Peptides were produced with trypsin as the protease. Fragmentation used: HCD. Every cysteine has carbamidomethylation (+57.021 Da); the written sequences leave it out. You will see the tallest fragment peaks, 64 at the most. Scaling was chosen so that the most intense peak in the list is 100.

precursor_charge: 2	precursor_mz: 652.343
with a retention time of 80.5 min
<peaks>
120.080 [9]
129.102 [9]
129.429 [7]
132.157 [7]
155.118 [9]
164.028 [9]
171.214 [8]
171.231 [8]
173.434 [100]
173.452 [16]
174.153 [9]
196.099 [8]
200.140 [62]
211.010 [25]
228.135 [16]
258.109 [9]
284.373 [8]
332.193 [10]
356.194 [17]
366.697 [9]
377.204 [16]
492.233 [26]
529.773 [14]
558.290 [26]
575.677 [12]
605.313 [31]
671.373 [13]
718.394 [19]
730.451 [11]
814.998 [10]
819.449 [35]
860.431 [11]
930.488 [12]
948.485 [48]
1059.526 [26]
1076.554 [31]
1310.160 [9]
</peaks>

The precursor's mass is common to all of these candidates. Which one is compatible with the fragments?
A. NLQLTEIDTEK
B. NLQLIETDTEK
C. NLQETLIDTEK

C (NLQETLIDTEK).

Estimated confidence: very high
Ions assigned:
200.140: a2
948.485: y8
819.449: y7
1076.554: y9
605.313: y5
492.233: y4
1059.526: y9-NH3
718.394: y6
356.194: b3
228.135: b2
377.204: y3
529.773: y9-H2O++
930.488: y8-H2O
129.102: y1-H2O
258.109: int QE